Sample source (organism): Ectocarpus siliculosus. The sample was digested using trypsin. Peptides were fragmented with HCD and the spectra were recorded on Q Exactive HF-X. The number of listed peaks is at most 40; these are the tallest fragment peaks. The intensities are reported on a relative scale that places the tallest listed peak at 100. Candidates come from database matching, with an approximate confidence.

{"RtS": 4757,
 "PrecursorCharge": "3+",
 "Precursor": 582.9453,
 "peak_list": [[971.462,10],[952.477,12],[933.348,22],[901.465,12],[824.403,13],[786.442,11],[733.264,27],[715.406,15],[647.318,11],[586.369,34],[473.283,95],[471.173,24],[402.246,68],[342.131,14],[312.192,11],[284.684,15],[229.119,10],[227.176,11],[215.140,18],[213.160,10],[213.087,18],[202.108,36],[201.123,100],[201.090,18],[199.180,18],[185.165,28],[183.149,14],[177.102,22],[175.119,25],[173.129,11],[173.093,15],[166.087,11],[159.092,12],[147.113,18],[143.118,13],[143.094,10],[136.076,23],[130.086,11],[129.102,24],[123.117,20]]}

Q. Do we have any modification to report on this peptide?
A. No.

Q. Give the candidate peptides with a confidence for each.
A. DIPDEEFDAEIAGGIR
Confidence: confident
Competing matches: none

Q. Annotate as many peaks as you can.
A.
175.119,y1
201.123,a2
213.087,internal PD
229.119,b2
342.131,internal PDE
402.246,y4
471.173,internal PDEE
473.283,y5
586.369,y6
715.406,y7
733.264,internal PDEEFD
786.442,y8
901.465,y9

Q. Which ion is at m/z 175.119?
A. m/z 175.119, ion y1, the last residue (R), charge 1+.

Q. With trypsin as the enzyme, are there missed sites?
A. The peptide contains none.

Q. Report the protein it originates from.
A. Metacaspase (Esi_0024_0077, D8LJ59), residues 54 to 69.

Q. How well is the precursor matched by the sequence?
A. Referenced to the computed m/z of 582.9442, the error is +1.9 ppm.